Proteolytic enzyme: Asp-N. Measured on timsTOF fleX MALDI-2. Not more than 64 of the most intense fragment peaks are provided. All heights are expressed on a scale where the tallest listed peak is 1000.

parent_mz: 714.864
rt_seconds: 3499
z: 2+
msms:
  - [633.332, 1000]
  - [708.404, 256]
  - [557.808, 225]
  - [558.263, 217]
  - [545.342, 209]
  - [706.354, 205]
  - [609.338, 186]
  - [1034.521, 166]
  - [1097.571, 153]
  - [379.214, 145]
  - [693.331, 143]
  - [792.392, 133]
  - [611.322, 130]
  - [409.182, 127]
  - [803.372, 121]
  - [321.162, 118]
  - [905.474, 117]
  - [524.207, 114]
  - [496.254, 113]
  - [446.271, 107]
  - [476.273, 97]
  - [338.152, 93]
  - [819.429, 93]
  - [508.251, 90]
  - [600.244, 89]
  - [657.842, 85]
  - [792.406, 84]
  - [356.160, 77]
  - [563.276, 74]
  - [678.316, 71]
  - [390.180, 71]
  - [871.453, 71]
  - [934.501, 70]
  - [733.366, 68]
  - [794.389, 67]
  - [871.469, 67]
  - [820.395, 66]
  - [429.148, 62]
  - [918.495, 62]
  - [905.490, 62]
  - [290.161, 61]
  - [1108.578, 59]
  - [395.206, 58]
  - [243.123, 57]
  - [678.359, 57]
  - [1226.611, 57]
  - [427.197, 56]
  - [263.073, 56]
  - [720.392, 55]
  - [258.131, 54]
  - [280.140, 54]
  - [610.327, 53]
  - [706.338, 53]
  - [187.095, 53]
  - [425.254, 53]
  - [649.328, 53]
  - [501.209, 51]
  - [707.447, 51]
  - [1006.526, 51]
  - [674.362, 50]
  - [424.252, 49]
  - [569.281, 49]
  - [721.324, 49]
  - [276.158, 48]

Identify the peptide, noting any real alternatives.
NAESRYVLTGRY
Reliability: secure
Also possible: none in contention

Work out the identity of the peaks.
y(2)-NH3+ 321.162; y(3)+ 395.206; y(4)+ 496.254; y(9)++ 557.808; b(5)+ 558.263; y(5)+ 609.338; y(11)-NH3++ 649.328; y(11)++ 657.842; a(6)+ 693.331; precursor-NH3++ 706.354; y(6)+ 708.404; b(6)+ 721.324; b(7)-NH3+ 803.372; b(7)+ 820.395; y(7)+ 871.469; a(9)+ 1006.526; b(9)+ 1034.521; y(9)-NH3+ 1097.571; y(10)-NH3+ 1226.611

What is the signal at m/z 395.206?
The identity of the m/z 395.206 peak is y(3)+: the last 3 residues (GRY), charge 1+.

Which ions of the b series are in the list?
b5, b6, b7 and b9.

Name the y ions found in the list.
y3, y4, y5, y6, y7, y9 and y11.